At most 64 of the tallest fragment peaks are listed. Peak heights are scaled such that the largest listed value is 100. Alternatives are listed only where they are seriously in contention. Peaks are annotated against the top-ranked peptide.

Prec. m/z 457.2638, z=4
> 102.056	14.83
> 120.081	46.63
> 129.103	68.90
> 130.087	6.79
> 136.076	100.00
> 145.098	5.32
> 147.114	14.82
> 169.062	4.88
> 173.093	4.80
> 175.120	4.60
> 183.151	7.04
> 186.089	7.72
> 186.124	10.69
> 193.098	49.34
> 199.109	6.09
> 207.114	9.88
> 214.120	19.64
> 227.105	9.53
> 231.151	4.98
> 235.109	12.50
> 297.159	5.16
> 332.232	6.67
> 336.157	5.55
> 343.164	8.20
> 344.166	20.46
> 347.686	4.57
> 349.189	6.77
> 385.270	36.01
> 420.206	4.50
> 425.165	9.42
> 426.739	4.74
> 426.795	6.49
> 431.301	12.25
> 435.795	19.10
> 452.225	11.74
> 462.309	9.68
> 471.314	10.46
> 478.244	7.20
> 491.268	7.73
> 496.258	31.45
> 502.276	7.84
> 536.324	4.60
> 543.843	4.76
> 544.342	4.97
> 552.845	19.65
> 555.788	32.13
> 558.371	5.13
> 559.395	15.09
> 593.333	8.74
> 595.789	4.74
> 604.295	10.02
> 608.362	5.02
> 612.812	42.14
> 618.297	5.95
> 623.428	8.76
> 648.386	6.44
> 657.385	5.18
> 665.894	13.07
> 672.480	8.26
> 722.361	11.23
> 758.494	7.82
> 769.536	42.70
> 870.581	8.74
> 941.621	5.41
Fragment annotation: imm. Y 136.076 | y1-H2O 129.103 | a2 193.098 | imm. F 120.081 | y7 769.536 | y7++ 385.270 | b4 496.258 | y10++ 552.845 | y8++ 435.795 | y5 559.395 | imm. E 102.056 | y1 147.114 | y12++ 665.894 | int(YA) 235.109 | y4 431.301 | b6 722.361 | int(GK) 186.124 | y9++ 471.314 | int(YA-CO) 207.114 | y9-H2O++ 462.309 | int(PE) 227.105 | int(PIKVGK) 623.428 | y8 870.581 | y6 672.480 | b4-H2O 478.244 | y1-NH3 130.087 | b3 349.189 | y3 332.232 | int(TP) 199.109 | int(YAT) 336.157 | y9 941.621 | int(AT-CO) 145.098 | y12-NH3++ 657.385 | b5++ 297.159 | y11-H2O++ 608.362 | y10-H2O++ M+1 544.342 | int(AT) 173.093 | y10-H2O++ 543.843
Assignment: GYKFPEYATPIKVGKK
Match confidence: 0.99
Not ruled out: -
Mods: none
Chemical formula: C88H136N20O22
Calculated monoisotopic mass: 1825.0138 Da
Cleavages seen: 12 of 15
Protein match: Ferredoxin-NADP+ reductase (DEACI_2509, A0A8S0VXP4)
Taxon: Acididesulfobacillus acetoxydans
Order not fixed by the main ion series: G1-K3, G14-K15

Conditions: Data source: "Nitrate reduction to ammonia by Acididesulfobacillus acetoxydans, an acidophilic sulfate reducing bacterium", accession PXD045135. Sample from Acididesulfobacillus acetoxydans. The sample: strain: DSM 29876; material: cells; medium: anoxic basal medium with glycerol and yeast extract; time: mid-exponential phase; treatment: sulfate as electron acceptor (20 mM sulfate). The peptides result from digestion with trypsin. Instrument: Orbitrap Exploris 480, HCD.